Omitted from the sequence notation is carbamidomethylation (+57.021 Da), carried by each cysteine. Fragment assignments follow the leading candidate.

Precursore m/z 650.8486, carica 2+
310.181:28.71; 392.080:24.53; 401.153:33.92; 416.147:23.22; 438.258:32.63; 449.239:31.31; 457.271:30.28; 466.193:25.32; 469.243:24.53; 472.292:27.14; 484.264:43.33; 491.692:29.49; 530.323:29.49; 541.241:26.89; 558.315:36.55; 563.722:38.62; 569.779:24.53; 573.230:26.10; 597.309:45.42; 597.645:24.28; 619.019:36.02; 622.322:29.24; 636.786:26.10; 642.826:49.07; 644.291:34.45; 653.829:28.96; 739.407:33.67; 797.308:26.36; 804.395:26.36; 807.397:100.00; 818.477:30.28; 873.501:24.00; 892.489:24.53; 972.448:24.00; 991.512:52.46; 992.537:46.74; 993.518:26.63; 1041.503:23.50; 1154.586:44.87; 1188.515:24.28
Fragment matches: y2 (310.181), b7 (807.397), y7 (818.477), b10 (1154.586)
Candidate sequences:
1) NRPDLPNLAYK - 30%

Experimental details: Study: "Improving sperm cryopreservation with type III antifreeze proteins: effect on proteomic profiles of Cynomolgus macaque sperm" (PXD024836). Conditions of this sample: organism: Macaca fascicularis; material: sperm. Digestion protease: trypsin. Instrument: timsTOF Pro.